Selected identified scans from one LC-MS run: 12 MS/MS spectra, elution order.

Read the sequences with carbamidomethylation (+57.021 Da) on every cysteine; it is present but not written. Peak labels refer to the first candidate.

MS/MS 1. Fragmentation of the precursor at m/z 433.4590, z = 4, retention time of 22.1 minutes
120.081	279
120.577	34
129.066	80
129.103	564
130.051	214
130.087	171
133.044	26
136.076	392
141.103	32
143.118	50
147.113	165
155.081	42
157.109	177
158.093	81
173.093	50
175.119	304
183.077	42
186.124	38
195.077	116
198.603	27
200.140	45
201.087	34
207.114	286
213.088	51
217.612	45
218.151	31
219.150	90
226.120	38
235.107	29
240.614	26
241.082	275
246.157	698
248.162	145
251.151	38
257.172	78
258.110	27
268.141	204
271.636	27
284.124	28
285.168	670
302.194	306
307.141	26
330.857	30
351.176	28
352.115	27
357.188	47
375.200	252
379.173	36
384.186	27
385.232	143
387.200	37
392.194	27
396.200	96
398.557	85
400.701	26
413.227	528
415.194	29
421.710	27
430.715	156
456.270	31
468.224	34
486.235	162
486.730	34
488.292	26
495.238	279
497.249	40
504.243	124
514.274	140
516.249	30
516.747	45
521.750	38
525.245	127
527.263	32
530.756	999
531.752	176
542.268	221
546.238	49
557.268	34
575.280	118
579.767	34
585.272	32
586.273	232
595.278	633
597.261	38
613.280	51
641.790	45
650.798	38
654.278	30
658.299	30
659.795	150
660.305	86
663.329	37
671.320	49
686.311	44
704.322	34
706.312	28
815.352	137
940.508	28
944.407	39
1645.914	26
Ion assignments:
175.119,y1
246.157,y2
375.200,y3
504.243,y4
575.280,y5
704.322,y6
430.715,y7++
495.238,y8++
530.756,y9++
595.278,y10++
659.795,y11++
285.168,b2
413.227,b3
207.114,b3++
542.268,b4
271.636,b4++
157.109,y1-H2O
158.093,y1-NH3
357.188,y3-H2O
486.235,y4-H2O
557.268,y5-H2O
686.311,y6-H2O
421.710,y7-H2O++
521.750,y9-H2O++
586.273,y10-H2O++
650.798,y11-H2O++
268.141,b2-NH3
396.200,b3-NH3
198.603,b3-NH3++
525.245,b4-NH3
257.172,a2
385.232,a3
514.274,a4
173.093,internal-EA-CO
183.077,internal-EA-H2O
201.087,internal-EA
258.110,internal-QE
415.194,internal-ERE
Plausible peptides:
* RQQEEAEREAEEAR | 0.99
Mods: none
Error: +5.2 ppm
Order taken from the database: R1-Q2

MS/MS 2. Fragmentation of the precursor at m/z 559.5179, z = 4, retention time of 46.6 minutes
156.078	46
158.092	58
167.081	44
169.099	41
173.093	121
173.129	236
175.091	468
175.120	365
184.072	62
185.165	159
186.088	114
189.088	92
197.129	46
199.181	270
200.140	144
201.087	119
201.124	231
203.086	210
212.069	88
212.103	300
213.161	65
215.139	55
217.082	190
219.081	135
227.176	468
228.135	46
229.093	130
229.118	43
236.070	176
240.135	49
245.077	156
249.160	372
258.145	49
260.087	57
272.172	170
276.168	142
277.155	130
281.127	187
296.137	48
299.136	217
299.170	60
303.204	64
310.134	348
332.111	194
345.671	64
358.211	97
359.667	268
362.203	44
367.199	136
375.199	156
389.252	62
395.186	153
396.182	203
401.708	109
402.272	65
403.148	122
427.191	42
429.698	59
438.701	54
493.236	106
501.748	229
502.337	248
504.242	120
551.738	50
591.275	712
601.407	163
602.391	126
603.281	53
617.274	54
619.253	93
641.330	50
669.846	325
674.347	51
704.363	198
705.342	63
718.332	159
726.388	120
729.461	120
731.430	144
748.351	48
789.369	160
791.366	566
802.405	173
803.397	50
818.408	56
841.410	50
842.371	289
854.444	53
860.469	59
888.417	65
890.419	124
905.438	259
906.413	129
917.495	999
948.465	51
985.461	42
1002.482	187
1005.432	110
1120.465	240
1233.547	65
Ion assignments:
175.120,y1
375.199,y3
504.242,y4
591.275,y5
296.137,y5++
704.363,y6
905.438,y8
1002.482,y9
501.748,y9++
619.253,b5
310.134,b5++
718.332,b6
359.667,b6++
789.369,b7
395.186,b7++
438.701,b8++
1005.432,b9
1120.465,b10
1233.547,b11
617.274,b11++
158.092,y1-NH3
888.417,y8-NH3
985.461,y9-NH3
493.236,y9-NH3++
429.698,b8-H2O++
551.738,b10-H2O++
240.135,internal-VAS-H2O
258.145,internal-VAS
281.127,internal-PNS-H2O
299.136,internal-PNS
332.111,internal-SED
403.148,internal-ASED
Plausible peptides:
* HTHNEVASEDIPNSLSEAER | 0.99
Mods: none
Error: +10.1 ppm
Order taken from the database: H1-E5, N13-S14, A18-E19
Further peaks fit a co-eluting peptide: AMGEETVVGVK, charge 2, m/z 560.30; its peaks: b2 203.086, y3 303.204, y4 402.272, y6 602.391, y7 731.430, y8 860.469, y9 917.495

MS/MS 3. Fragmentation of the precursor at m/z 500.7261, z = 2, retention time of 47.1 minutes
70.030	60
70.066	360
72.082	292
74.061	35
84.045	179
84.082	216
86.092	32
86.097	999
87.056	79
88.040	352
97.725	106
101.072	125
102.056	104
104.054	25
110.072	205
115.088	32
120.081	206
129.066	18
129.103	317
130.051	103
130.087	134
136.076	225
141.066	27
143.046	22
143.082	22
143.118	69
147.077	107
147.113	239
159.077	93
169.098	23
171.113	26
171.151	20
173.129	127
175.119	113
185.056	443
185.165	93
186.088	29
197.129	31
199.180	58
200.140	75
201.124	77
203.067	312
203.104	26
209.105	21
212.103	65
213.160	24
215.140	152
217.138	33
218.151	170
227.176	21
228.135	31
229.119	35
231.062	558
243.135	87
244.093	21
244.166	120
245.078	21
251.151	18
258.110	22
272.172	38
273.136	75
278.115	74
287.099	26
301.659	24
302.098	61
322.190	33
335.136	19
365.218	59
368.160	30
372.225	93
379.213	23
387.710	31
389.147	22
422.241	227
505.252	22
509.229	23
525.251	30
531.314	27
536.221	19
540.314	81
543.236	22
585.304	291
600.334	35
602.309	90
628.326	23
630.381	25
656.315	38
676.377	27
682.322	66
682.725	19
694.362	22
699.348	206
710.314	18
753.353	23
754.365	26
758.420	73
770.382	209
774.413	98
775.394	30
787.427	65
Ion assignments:
147.113,y1
218.151,y2
365.218,y3
422.241,y4
585.304,y5
699.348,y6
770.382,y7
231.062,b2
302.098,b3
129.103,y1-H2O
130.087,y1-NH3
200.140,y2-H2O
201.124,y2-NH3
682.322,y6-NH3
753.353,y7-NH3
88.040,a1
203.067,a2
335.136,internal-NYG
368.160,internal-YGF
84.082,immonium K-NH3
87.056,immonium N
120.081,immonium F
136.076,immonium Y
Plausible peptides:
* DDANYGFAK | 0.99
Mods: none
Error: +7.9 ppm
Order taken from the database: none

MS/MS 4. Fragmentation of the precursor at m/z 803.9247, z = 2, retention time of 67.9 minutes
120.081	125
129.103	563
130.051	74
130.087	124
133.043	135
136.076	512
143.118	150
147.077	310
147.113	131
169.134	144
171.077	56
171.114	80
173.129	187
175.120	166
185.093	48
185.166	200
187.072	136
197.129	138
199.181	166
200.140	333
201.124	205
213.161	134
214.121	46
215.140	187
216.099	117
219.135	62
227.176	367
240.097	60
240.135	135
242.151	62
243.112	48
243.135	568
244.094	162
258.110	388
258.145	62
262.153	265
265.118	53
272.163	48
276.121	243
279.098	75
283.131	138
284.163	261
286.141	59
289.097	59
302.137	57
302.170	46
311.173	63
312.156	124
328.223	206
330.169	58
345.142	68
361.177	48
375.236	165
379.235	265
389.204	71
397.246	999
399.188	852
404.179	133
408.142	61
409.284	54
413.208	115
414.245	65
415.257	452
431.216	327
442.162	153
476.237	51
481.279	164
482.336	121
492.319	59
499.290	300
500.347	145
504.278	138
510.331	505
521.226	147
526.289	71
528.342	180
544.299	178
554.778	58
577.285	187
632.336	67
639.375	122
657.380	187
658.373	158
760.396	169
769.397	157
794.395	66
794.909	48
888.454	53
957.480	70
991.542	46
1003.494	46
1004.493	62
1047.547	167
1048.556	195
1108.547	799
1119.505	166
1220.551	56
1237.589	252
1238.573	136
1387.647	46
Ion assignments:
175.120,y1
375.236,y3
1108.547,y9
554.778,y9++
1237.589,y10
171.114,b2
242.151,b3
499.290,b5
481.279,b5-H2O
143.118,a2
794.909,precursor-H2O++
120.081,immonium F
133.043,immonium C(cam)
Plausible peptides:
* GLAKEPCEFTVVTR | 0.90
Mods: only the fixed ones
Error: +10.2 ppm
Order taken from the database: G1-L2, P6-V11, V12-T13

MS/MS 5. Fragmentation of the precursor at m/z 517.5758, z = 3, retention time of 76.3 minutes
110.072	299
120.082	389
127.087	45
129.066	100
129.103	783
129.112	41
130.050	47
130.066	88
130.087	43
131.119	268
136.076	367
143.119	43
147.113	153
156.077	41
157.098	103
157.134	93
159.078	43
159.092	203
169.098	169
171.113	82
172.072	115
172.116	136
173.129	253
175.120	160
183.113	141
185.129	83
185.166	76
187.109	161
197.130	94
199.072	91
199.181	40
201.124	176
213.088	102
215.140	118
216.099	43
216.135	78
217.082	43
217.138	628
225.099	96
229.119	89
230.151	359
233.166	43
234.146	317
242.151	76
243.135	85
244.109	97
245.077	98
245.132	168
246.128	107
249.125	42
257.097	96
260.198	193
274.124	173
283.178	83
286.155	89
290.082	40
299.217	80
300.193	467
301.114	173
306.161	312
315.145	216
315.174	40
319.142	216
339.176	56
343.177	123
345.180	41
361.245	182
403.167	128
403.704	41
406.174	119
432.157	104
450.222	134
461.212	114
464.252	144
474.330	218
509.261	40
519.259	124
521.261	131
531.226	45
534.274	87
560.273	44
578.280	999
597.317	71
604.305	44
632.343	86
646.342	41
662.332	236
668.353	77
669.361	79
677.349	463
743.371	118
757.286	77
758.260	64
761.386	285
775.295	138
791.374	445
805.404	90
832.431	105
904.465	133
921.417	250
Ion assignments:
147.113,y1
234.146,y2
450.222,y4
521.261,y5
578.280,y6
677.349,y7
339.176,y7++
172.072,b2
301.114,b3
432.157,b4
531.226,b5
775.295,b7
129.103,y1-H2O
130.087,y1-NH3
216.135,y2-H2O
345.180,y3-H2O
757.286,b7-H2O
216.099,internal-GAS
Plausible peptides:
* NGEMVDEVVGASESK | 0.99
Mods: none
Error: +8.1 ppm
Order taken from the database: N1-G2, D6-E7, S12-E13

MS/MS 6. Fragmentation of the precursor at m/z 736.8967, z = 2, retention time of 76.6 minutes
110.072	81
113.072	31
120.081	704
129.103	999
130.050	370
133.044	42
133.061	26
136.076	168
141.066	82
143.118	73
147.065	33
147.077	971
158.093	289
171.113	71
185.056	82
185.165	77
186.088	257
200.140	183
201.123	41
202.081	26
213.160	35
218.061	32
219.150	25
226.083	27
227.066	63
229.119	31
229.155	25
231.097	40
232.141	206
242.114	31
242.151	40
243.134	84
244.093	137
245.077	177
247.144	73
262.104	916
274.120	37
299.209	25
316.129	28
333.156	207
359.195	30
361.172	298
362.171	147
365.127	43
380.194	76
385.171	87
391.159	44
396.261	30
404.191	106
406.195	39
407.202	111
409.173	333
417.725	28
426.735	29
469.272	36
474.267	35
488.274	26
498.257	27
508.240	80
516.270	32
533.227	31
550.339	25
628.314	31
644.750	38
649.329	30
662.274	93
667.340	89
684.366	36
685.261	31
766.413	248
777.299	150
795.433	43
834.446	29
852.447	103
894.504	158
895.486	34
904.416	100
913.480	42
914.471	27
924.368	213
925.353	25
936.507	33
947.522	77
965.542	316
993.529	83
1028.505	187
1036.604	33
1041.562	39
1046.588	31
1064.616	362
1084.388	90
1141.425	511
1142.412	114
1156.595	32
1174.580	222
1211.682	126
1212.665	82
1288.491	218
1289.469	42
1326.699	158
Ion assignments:
147.077,y1
262.104,y2
409.173,y3
508.240,y4
1174.580,y12
171.113,b2
299.209,b3
396.261,b4
550.339,b6
852.447,b10
426.735,b10++
965.542,b11
1064.616,b12
1211.682,b13
1326.699,b14
130.050,y1-NH3
244.093,y2-H2O
245.077,y2-NH3
391.159,y3-H2O
834.446,b10-H2O
417.725,b10-H2O++
947.522,b11-H2O
474.267,b11-H2O++
1046.588,b12-H2O
143.118,a2
185.165,internal-IV-CO
200.140,internal-AK
201.123,internal-SI
213.160,internal-IV
219.150,internal-VF-CO
247.144,internal-VF
359.195,internal-ASSI
362.171,internal-VFD
380.194,internal-PPGGA
120.081,immonium F
Plausible peptides:
* VAKPPGGASSIVFDQ | 0.99
Mods: none
Error: +8.0 ppm
Order taken from the database: V1-A2, P5-G6, G7-S10
Further peaks fit a co-eluting peptide: NAFGCFDEEGDGR, charge 2, m/z 737.29; its peaks: b2 186.088, y2 232.141, b3 333.156, y4 404.191, y6 662.274, y7 777.299, y8 924.368, y10 1141.425, y11 1288.491

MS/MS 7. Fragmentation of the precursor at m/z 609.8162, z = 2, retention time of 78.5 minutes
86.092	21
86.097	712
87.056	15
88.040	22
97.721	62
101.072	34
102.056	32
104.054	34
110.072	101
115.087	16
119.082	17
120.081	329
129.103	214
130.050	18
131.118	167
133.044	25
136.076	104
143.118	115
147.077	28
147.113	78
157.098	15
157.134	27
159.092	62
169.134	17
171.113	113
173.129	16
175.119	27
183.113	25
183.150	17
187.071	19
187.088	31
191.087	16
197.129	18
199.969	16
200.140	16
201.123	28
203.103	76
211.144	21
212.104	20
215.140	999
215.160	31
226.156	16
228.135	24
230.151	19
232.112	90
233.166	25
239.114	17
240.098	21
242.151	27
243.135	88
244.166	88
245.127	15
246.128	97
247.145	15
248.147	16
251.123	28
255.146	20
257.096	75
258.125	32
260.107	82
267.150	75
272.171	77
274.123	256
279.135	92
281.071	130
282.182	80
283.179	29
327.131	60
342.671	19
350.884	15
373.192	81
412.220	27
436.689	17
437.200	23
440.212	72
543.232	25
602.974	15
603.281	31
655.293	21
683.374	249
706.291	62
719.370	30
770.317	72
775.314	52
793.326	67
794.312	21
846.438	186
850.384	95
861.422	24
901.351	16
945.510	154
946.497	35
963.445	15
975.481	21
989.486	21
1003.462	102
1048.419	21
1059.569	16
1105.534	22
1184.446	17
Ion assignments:
147.113,y1
244.166,y2
683.374,y6
846.438,y7
945.510,y8
1105.534,y9
274.123,b2
373.192,b3
129.103,y1-H2O
226.156,y2-H2O
246.128,a2
327.131,internal-PND
440.212,internal-PNDL
86.097,immonium L/I
87.056,immonium N
88.040,immonium D
133.044,immonium C(cam)
136.076,immonium Y
Plausible peptides:
* ICVYPNDLPK | 0.99
Mods: only the fixed ones
Error: +5.2 ppm
Order taken from the database: P5-L8

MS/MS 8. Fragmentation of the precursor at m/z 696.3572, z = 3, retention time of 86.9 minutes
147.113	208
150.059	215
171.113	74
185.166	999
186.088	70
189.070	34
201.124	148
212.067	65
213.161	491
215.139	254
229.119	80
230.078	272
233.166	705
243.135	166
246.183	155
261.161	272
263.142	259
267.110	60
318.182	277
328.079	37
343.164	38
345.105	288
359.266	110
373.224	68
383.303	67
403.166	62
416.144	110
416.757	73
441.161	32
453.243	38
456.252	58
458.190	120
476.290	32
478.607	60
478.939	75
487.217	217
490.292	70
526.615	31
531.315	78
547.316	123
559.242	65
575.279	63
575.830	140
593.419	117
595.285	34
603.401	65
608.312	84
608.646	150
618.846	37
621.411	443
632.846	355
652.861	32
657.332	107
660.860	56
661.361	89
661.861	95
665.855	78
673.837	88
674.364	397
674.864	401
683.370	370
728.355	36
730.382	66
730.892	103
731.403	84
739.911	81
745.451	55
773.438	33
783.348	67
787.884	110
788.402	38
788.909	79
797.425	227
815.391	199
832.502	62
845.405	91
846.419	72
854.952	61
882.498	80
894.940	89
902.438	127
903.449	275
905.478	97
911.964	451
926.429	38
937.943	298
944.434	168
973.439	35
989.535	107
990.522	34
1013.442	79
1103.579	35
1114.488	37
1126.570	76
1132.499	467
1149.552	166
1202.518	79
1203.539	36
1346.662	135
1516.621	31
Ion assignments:
147.113,y1
246.183,y2
359.266,y3
745.451,y7
373.224,y7++
882.498,y8
1126.570,y10
1346.662,y12
673.837,y12++
730.382,y13++
787.884,y14++
845.405,y15++
902.438,y16++
937.943,y17++
213.161,b2
944.434,b9-NH3
185.166,a2
345.105,internal-NDD
416.144,internal-ANDD
458.190,internal-NDDL
Plausible peptides:
* IVANDDLGYDEHSAEVLVK | 0.90
Mods: none
Error: +13.4 ppm
Order taken from the database: I1-V2, G8-Y9, D10-E11, S13-V16

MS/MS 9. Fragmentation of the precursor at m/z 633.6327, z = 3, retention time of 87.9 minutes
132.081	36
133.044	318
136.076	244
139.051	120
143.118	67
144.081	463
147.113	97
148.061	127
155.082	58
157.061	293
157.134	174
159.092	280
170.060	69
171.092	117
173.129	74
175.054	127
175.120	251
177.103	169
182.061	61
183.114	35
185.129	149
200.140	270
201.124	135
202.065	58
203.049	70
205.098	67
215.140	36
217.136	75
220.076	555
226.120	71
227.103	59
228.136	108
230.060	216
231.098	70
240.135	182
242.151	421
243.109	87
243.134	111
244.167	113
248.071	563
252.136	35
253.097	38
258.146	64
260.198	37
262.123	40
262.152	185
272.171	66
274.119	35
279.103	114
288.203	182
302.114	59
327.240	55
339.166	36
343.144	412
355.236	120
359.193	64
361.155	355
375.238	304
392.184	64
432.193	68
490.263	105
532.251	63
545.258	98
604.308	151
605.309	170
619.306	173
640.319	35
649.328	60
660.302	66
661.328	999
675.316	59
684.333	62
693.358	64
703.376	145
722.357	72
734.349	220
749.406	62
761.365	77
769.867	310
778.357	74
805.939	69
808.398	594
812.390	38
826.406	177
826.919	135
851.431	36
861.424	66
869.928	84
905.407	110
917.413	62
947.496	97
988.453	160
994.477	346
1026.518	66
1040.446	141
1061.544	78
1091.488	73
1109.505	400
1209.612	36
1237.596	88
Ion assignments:
175.120,y1
262.152,y2
375.238,y3
490.263,y4
604.308,y5
661.328,y6
808.398,y7
994.477,y8
1109.505,y9
1237.596,y10
619.306,y10++
734.349,y12++
769.867,y13++
826.406,y14++
869.928,y15++
248.071,b2
361.155,b3
432.193,b4
905.407,b8
1091.488,b9
675.316,y11-NH3++
230.060,b2-H2O
343.144,b3-H2O
133.044,a1
220.076,a2
157.134,internal-LA-CO
173.129,internal-SL-CO
177.103,internal-FG-CO
183.114,internal-SL-H2O
185.129,internal-LA
201.124,internal-SL
205.098,internal-FG
231.098,internal-TE
240.135,internal-EK-H2O
258.146,internal-EK
274.119,internal-DW-CO
302.114,internal-DW
359.193,internal-TEK
159.092,immonium W
Plausible peptides:
* CSLATEKDWFGNDISR | 0.99
Mods: only the fixed ones
Error: +7.1 ppm
Order taken from the database: T5-E6

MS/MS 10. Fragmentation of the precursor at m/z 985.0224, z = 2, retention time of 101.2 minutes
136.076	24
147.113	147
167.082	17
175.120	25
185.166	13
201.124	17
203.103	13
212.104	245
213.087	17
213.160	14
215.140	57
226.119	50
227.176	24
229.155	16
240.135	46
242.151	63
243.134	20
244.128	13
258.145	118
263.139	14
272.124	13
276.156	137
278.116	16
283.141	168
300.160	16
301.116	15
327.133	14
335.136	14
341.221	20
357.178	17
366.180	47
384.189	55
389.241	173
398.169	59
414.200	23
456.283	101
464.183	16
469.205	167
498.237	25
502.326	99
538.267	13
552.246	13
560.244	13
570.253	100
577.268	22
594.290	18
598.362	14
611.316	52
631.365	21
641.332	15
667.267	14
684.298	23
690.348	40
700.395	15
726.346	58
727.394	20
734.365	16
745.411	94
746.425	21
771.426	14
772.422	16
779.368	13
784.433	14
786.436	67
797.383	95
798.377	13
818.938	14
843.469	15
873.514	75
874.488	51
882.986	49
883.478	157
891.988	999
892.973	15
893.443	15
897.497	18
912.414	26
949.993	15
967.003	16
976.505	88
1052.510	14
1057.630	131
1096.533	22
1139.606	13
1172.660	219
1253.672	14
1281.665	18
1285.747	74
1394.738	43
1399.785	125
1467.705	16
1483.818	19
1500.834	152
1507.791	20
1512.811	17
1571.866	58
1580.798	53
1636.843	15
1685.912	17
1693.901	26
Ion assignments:
147.113,y1
276.156,y2
389.241,y3
502.326,y4
631.365,y5
745.411,y6
873.514,y7
1057.630,y9
1172.660,y10
1285.747,y11
1399.785,y12
700.395,y12++
1500.834,y13
1571.866,y14
786.436,y14++
1685.912,y15
843.469,y15++
891.988,y16++
398.169,b4
469.205,b5
570.253,b6
684.298,b7
797.383,b8
912.414,b9
1096.533,b11
1467.705,b14
734.365,b14++
1580.798,b15
1693.901,b16
258.145,y2-H2O
727.394,y6-H2O
1483.818,y13-NH3
882.986,y16-H2O++
883.478,y16-NH3++
552.246,b6-H2O
667.267,b7-NH3
779.368,b8-H2O
976.505,precursor-NH3++
212.104,internal-PN
213.087,internal-DP
215.140,internal-EI-CO
227.176,internal-IL
243.134,internal-EI
283.141,internal-PNA
327.133,internal-DPN
357.178,internal-NEI
384.189,internal-PNAT
414.200,internal-NLDA
498.237,internal-PNATN
611.316,internal-PNATNL
Plausible peptides:
* ADPNATNLDALKNEILEK | 0.99
Mods: none
Error: +7.0 ppm
Order taken from the database: A1-D2, A10-L11

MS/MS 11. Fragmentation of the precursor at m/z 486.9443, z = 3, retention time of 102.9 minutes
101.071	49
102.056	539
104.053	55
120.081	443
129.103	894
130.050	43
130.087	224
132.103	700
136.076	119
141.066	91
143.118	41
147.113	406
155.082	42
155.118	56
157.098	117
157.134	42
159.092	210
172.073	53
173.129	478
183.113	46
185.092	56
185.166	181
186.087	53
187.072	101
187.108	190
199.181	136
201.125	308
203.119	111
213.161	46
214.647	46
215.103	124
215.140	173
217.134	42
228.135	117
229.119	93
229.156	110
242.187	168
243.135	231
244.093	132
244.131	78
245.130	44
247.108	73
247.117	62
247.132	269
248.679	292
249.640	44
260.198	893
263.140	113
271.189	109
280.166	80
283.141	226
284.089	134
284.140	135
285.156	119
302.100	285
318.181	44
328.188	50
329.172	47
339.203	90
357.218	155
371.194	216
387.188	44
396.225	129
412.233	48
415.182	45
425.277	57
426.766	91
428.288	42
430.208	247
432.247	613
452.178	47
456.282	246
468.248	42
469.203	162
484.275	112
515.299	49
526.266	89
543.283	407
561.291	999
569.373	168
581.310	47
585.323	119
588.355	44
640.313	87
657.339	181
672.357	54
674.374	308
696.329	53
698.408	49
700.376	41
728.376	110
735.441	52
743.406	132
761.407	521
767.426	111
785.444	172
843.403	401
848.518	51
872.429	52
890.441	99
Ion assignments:
147.113,y1
260.198,y2
432.247,y4
561.291,y5
674.374,y6
761.407,y7
242.187,b2
357.218,b3
456.282,b4
569.373,b5
698.408,b6
785.444,b7
129.103,y1-H2O
130.087,y1-NH3
543.283,y5-H2O
339.203,b3-H2O
767.426,b7-H2O
428.288,a4
284.089,internal-EGD-H2O
302.100,internal-EGD
328.188,internal-DVL
387.188,internal-SLEG
415.182,internal-LEGD
102.056,immonium E
Plausible peptides:
* IKDVLESLEGDLK | 0.99
Mods: none
Error: +9.1 ppm
Order taken from the database: I1-K2, G10-D11

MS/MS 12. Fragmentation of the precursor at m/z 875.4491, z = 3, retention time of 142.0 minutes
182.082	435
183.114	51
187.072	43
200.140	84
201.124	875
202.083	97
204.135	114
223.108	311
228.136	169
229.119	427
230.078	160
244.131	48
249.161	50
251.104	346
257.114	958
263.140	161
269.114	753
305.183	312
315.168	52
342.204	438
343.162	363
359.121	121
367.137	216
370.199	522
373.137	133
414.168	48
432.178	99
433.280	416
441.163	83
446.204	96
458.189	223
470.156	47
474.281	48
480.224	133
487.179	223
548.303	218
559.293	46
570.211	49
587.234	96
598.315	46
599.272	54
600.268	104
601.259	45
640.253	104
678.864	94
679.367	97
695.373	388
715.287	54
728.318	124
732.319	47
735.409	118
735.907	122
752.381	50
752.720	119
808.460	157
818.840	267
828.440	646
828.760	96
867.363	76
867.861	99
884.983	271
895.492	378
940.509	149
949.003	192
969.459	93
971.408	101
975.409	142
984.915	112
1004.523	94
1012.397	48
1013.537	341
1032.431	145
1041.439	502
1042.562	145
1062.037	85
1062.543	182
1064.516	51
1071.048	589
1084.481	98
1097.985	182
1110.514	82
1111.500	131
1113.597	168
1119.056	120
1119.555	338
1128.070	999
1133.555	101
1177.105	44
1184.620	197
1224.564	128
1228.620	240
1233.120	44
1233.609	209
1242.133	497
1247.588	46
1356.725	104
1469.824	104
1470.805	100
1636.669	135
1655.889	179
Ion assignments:
204.135,y2
305.183,y3
433.280,y4
548.303,y5
695.373,y6
808.460,y7
895.492,y8
1042.562,y9
1113.597,y10
1228.620,y11
1356.725,y12
678.864,y12++
1469.824,y13
735.409,y13++
1655.889,y15
828.440,y15++
884.983,y16++
949.003,y17++
1013.537,y18++
1071.048,y19++
1128.070,y20++
752.381,y20+++
1184.620,y21++
1242.133,y22++
257.114,b2
370.199,b3
599.272,b5
728.318,b6
969.459,b8
940.509,y17-NH3++
1004.523,y18-H2O++
1062.037,y19-H2O++
1062.543,y19-NH3++
1119.056,y20-H2O++
1119.555,y20-NH3++
1233.120,y22-H2O++
1233.609,y22-NH3++
229.119,a2
342.204,a3
183.114,internal-SL-H2O
187.072,internal-GE
200.140,internal-LN-CO
201.124,internal-SL
202.083,internal-ND-CO
228.136,internal-LN
230.078,internal-ND
244.131,internal-KD
315.168,internal-KDA
343.162,internal-DLN
359.121,internal-NDE
373.137,internal-DEQ
458.189,internal-DLND
487.179,internal-NDEQ
679.367,y12++ iso1
735.907,y13++ iso1
752.720,y20+++ iso1
Plausible peptides:
* (+42.01)-VDLNDEQIGELKDAFSLFDKTGK | 0.99
Mods: acetylation on the N-terminus
Error: +9.0 ppm
Order taken from the database: G9-E10, G22-K23

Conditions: Sample source (organism): Nematostella vectensis. The study asks how abiotic stress affects venom (toxin) production in the sea anemone Nematostella vectensis from populations along a latitudinal cline. For proteomics, female polyps from a Massachusetts and a North Carolina population were exposed to a combined stress (heat, salinity, UV) or kept at control conditions, and their proteomes were compared by label-free quantification, with control and stress samples run in pairs and technical triplicates. Cleaved with trypsin. Fragment spectra were generated by HCD and measured on Q Exactive.